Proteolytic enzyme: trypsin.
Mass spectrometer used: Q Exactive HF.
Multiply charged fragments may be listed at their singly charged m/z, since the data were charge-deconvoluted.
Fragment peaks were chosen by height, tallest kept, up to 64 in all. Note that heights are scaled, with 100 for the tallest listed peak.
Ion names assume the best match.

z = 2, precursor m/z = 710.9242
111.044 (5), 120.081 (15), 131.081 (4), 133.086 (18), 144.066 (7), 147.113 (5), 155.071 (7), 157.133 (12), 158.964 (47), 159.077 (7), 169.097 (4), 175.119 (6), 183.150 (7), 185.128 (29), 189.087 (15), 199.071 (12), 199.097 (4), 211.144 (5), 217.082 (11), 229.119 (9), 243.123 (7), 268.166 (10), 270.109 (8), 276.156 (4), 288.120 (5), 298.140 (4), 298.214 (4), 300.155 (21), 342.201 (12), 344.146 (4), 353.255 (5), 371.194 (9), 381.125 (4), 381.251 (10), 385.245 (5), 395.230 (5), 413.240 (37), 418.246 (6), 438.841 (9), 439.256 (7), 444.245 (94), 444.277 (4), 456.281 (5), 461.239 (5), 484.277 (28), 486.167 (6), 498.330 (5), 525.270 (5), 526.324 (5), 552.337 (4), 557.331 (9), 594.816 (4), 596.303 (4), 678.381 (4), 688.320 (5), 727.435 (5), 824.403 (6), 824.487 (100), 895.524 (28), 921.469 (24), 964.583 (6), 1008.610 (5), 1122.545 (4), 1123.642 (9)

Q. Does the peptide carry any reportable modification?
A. No, nothing to report.

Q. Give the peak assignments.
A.
y1	147.113
a2	157.133
internal-AP	169.097
internal-IP-CO	183.150
b2	185.128
internal-IP	211.144
internal-LD	229.119
internal-PGI	268.166
y2	276.156
internal-PAE	298.140
b3	298.214
internal-ALD	300.155
internal-LDL	342.201
internal-PGII	381.251
a4	385.245
b4-H2O	395.230
b4	413.240
y9-H2O++	439.256
y4	444.245
a5	498.330
b5	526.324
y5	557.331
y7	727.435
y8	824.487
y9	895.524
y10	1008.610
y11	1123.642

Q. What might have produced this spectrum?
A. LALDLAPGIIPAEK
Reliability: 0.99